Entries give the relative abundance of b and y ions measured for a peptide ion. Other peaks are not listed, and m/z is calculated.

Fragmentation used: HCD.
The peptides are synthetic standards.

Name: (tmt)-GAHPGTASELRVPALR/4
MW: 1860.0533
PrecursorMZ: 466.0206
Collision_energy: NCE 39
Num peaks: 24
175.119 480 y1
228.650 20 y4++
248.147 110 b3++
278.184 10 y5++
287.192 180 b1
288.203 40 y2
325.185 50 b5++
358.229 999 b2
359.240 170 y3
375.708 20 b6++
412.777 420 y7++
436.240 20 b11+++
454.743 20 b8++
456.293 240 y4
469.263 20 b12+++
477.298 50 y8++
495.288 789 b3
520.814 120 y9++
555.361 100 y5
556.333 210 y10++
606.857 300 y11++
635.367 899 y12++
649.362 30 b5
683.894 270 y13++

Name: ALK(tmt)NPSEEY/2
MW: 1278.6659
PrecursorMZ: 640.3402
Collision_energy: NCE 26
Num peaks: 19
182.081 130 y1
185.128 40 b2
311.124 80 y2
328.718 40 b4++
377.245 80 b5++
420.761 100 b6++
440.166 40 y3
485.282 420 b7++
542.386 400 b3
548.280 20 y7++
549.803 869 b8++
624.251 490 y5
656.429 999 b4
738.294 130 y6
753.482 10 b5
840.514 320 b6
969.557 490 b7
1095.552 160 y7
1098.599 40 b8

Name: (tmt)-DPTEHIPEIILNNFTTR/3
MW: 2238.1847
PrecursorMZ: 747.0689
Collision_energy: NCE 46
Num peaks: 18
175.119 180 y1
276.167 50 y2
345.197 839 b1
377.214 30 y3
405.203 130 b5++
442.250 70 b2
524.283 40 y4
543.298 250 b3
638.326 40 y5
672.340 999 b4
752.369 80 y6
809.399 160 b5
865.453 110 y7
922.483 20 b6
978.537 90 y8
1091.621 60 y9
1220.663 30 y10
1317.716 90 y11

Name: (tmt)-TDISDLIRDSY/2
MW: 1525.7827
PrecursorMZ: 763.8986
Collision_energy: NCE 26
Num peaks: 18
182.081 30 y1
331.218 80 b1
446.245 440 b2
540.241 50 y4
559.329 100 b3
572.332 210 b8++
629.846 679 b9++
646.361 30 b4
653.325 30 y5
673.362 290 b10++
761.388 999 b5
766.409 959 y6
874.472 190 b6
881.436 30 y7
968.468 100 y8
987.556 150 b7
1081.552 470 y9
1196.579 110 y10

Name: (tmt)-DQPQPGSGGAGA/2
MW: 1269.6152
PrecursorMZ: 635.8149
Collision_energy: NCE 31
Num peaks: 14
147.076 90 y2
218.114 40 y3
275.135 30 y4
332.156 30 y5
345.197 30 b1
473.256 150 b2
570.308 40 b3
573.263 320 y8
698.367 999 b4
852.441 70 b6
939.473 60 b7
996.495 40 b8
1053.516 50 b9
1124.553 30 b10

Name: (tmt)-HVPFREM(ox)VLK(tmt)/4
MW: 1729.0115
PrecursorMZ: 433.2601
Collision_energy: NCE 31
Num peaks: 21
184.118 120 b1++
233.652 30 b2++
245.184 10 y2++
332.526 20 b6+++
367.229 999 b1
368.235 150 y4++
376.276 430 y1
381.537 80 b7+++
422.248 200 y8+++
432.757 10 y5++
433.764 20 b5++
466.298 210 b2
489.360 220 y2
498.285 30 b6++
510.807 50 y6++
571.803 150 b7++
584.341 200 y7++
588.428 30 y3
621.337 60 b8++
632.868 729 y8++
682.402 10 y9++

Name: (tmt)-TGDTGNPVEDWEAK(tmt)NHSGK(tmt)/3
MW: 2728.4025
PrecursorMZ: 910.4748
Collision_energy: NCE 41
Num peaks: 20
331.218 260 b1
376.276 230 y1
388.239 120 b2
433.297 320 y2
503.266 999 b3
520.329 470 y3
564.848 30 y6++
600.367 50 y7++
604.314 190 b4
657.388 260 y4
661.335 350 b5
757.928 30 y9++
771.431 180 y5
775.378 879 b6
872.431 100 b7
971.500 90 b8
1100.542 80 b9
1128.689 20 y6
1171.593 30 y17++
1215.569 180 b10

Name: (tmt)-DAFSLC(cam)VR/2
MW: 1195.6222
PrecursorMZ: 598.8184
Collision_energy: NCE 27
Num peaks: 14
175.119 999 y1
274.187 160 y2
345.197 839 b1
416.234 260 b2
434.218 80 y3
547.302 90 y4
563.303 240 b3
634.334 170 y5
650.335 320 b4
763.419 380 b5
781.403 140 y6
852.440 420 y7
923.449 410 b6
1022.518 210 b7